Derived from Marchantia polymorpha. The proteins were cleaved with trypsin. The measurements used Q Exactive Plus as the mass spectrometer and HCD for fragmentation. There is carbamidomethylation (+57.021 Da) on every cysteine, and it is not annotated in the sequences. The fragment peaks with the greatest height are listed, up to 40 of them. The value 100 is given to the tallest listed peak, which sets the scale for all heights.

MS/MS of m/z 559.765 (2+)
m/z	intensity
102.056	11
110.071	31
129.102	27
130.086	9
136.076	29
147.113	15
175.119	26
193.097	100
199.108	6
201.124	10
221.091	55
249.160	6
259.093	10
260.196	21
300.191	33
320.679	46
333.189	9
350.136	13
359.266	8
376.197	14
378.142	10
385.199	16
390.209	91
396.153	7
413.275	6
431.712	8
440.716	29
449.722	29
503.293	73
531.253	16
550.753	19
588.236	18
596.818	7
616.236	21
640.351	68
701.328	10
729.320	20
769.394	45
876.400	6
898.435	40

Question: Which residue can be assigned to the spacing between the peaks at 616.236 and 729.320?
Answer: The gap is 113.084, which matches leucine or isoleucine (L/I), residue mass 113.084.

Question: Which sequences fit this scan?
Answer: GYEEHLGSAR
How sure: 99%

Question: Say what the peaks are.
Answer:
- a2+, 193.097
- y4+, 390.209
- y5+, 503.293
- y6+, 640.351
- b2+, 221.091
- y6++, 320.679
- y7+, 769.394
- y8+, 898.435
- imm H, 110.071
- y8-H2O++, 440.716
- imm Y, 136.076
- y8++, 449.722
- y1+, 175.119
- b5+, 616.236
- b6+, 729.320
- parent-H2O++, 550.753
- y7++, 385.199
- y9++, 531.253
- y7-H2O++, 376.197
- b3+, 350.136
- imm E, 102.056
- a6+, 701.328
- internal-EE, 259.093
- internal-EEH-H2O, 378.142
- y3+, 333.189
- internal-EEH, 396.153

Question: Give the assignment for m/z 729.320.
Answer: Peak m/z 729.320 -> b6+: the first 6 residues (GYEEHL), charge 1+.